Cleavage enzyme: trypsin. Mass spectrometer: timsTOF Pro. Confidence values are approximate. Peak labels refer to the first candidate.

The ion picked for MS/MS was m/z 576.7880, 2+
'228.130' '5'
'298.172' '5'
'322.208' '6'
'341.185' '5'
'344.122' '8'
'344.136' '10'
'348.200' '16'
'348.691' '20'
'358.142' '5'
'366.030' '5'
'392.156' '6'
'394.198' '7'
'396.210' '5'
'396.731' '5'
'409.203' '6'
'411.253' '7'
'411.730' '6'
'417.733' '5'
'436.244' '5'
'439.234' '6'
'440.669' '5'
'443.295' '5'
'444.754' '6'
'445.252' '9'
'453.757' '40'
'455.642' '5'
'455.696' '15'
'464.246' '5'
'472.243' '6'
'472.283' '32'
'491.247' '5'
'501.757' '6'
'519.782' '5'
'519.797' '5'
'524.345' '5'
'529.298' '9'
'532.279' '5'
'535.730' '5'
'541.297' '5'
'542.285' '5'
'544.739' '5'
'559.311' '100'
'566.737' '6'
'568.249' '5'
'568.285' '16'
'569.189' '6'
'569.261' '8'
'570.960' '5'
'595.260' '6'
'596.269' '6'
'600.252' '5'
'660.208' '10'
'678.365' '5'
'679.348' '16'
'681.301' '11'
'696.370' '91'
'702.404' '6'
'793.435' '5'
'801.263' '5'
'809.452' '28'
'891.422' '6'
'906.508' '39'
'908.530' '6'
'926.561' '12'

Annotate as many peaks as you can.
559.311 y5 | 696.370 y6 | 453.757 y8 2+ | 906.508 y8 | 472.283 y4 | 809.452 y7 | 348.691 y6 2+ | 679.348 y6-NH3 | 348.200 internal PLH | 568.285 p-NH3 2+ | 681.301 b6 | 445.252 y8-NH3 2+ | 344.122 b3 | 444.754 y8-H2O 2+ | 891.422 b8 | 542.285 y5-NH3 | 532.279 internal PLHSP | 541.297 y5-H2O | 298.172 internal SPL | 678.365 y6-H2O

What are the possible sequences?
DMPLHSPLSR
Confidence in the match: secure, 99%

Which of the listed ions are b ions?
b3, b6 and b8.

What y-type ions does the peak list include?
y4, y5, y6, y7 and y8.

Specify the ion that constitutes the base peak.
m/z 559.311, ion y5, the last 5 residues (SPLSR), charge 1+.